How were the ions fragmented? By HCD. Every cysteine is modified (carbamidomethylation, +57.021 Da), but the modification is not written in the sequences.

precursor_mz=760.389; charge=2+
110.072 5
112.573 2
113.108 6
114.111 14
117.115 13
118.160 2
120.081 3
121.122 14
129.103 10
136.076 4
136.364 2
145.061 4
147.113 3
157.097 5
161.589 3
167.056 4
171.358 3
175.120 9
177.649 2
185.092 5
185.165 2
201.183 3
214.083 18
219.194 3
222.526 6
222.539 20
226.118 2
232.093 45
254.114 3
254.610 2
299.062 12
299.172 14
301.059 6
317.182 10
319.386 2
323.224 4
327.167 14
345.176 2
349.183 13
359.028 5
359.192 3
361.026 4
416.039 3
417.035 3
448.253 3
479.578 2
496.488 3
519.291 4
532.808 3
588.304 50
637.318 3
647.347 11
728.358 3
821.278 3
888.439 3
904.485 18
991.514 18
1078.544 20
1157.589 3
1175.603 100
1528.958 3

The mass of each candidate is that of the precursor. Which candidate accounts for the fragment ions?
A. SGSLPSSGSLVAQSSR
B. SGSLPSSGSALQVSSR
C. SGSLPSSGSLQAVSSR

Answer: C (SGSLPSSGSLQAVSSR). A count of matched b and y ions gives 11 for A, 11 for B and 13 for C.

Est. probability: 99%
Peaks accounted for:
y1: 175.12
y3: 349.18
y4: 448.25
y5: 519.29
y6: 647.35
y9: 904.49
y10: 991.51
y11: 1078.54
y12: 1175.60
y12++: 588.30
b2: 145.06
b3: 232.09
b4: 345.18
y12-H2O: 1157.59
b3-H2O: 214.08
b4-H2O: 327.17
a4: 317.18
internal PS-CO: 157.10
internal PS: 185.09
internal QAV: 299.17